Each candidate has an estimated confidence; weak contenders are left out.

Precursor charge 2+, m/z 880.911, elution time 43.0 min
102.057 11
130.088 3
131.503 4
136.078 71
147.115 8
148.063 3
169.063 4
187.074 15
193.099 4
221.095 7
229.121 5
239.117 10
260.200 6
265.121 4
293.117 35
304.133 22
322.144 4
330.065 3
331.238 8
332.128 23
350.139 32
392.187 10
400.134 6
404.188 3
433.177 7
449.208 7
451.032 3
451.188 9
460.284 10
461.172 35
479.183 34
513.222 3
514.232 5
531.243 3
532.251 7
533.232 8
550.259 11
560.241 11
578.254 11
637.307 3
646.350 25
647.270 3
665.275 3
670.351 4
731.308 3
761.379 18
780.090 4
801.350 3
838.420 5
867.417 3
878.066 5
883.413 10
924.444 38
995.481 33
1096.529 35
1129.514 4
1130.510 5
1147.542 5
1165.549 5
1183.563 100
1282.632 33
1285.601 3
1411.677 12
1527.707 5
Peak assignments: 147.115: y1; 260.200: y2; 331.238: y3; 460.284: y4; 646.350: y6; 761.379: y7; 924.444: y8; 995.481: y9; 1096.529: y10; 1183.563: y11; 1282.632: y12; 1411.677: y13; 187.074: b2; 350.139: b3; 479.183: b4; 578.254: b5; 130.088: y1-NH3; 1165.549: y11-H2O; 169.063: b2-H2O; 332.128: b3-H2O; 461.172: b4-H2O; 560.241: b5-H2O; 647.270: b6-H2O; 102.057: a1; 322.144: a3; 451.188: a4; 550.259: a5; 193.099: internal GY-CO; 221.095: internal GY; 229.121: internal EV; 265.121: internal YE-CO; 293.117: internal YE; 392.187: internal YEV; 449.208: internal GYEV; 136.078: imm Y
Peptide call: EGYEVSTAYDGEEALK (confidence 99%)
Modifications: none | Chemical formula: C76H113N17O31 | Theoretical neutral mass: 1759.7788 Da | Explained intensity: 81% | Bond coverage: 13 of 15 | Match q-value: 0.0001 | From protein: Transcriptional regulatory protein WalR (yycF, A0AAW9JW43) | Precursor neutral mass: 1759.807 Da | Order not shown by the fragments: E1-G2, G11-E12

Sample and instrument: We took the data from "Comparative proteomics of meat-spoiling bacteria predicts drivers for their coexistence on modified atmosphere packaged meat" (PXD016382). Experimental condition: material: bacterial cells; medium: meat simulation medium; time: exponential growth phase. Proteolytic enzyme: trypsin. Fragmentation by HCD; spectra measured on Q Exactive HF-X.